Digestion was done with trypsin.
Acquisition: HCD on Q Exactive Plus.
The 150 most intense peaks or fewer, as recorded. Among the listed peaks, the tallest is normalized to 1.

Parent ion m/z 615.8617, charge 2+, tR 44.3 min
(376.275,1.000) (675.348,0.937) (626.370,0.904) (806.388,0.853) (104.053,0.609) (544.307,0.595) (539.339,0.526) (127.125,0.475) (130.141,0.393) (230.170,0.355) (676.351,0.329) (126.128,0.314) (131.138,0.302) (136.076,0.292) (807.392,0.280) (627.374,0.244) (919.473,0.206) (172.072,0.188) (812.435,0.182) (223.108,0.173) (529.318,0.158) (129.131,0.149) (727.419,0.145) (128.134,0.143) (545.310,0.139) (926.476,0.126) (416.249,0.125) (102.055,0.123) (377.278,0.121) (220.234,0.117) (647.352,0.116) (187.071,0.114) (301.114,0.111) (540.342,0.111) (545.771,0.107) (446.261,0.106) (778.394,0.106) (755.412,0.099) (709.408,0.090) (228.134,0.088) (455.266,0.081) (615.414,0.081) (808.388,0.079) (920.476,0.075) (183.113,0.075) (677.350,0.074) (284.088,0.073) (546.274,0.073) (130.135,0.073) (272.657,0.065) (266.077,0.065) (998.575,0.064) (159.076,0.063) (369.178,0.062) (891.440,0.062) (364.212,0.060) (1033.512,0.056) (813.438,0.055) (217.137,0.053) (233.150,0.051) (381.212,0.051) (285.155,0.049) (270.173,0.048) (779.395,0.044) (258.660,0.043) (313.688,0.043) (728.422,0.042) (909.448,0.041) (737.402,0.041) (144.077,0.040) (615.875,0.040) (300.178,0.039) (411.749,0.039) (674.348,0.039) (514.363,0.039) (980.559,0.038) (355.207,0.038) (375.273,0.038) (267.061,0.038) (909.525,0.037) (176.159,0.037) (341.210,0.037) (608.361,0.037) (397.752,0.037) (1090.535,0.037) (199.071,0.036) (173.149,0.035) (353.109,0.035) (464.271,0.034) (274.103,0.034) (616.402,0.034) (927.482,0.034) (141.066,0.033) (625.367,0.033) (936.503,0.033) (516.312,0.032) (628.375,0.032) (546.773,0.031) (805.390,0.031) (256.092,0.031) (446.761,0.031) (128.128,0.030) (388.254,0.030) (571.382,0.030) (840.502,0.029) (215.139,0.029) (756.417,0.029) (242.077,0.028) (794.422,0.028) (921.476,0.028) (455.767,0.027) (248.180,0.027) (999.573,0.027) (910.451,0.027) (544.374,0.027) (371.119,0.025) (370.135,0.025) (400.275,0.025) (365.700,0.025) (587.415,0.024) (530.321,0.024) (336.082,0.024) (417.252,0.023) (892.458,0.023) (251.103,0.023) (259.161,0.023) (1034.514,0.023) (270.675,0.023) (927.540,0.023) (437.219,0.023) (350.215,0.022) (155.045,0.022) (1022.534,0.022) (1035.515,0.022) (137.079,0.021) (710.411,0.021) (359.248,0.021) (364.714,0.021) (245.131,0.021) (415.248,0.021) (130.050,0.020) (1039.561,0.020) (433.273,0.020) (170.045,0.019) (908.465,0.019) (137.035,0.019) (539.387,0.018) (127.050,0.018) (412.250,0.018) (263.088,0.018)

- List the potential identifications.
  (tmt)-GLEPTISAIT [99%]

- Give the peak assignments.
    626.370 b4
  127.125 reporter
  130.141 reporter
  230.170 tag ion
  126.128 reporter
  131.138 reporter
  627.374 b4 M+1
  529.318 b3
  129.131 reporter
  727.419 b5
  128.134 reporter
  102.055 y1-H2O
  709.408 b5-H2O
  130.135 reporter
  998.575 b8
  233.150 y2
  728.422 b5 M+1
  980.559 b8-H2O
  909.525 b7-H2O
  608.361 b4-H2O
  628.375 b4 M+2
  128.128 reporter
  840.502 b6
  215.139 y2-H2O
  999.573 b8 M+1
  400.275 b2
  530.321 b3 M+1
  927.540 b7
  710.411 b5-H2O M+1
Apparently also in the isolation window: (tmt)-WQMMINGESYK(tmt) (3+), giving y1 376.275, y2 539.339, b2 544.307, b3 675.348, y4 755.412, b4 806.388, y5 812.435, b5 919.473, y6 926.476, b6 1033.512, y7 1039.561, b7 1090.535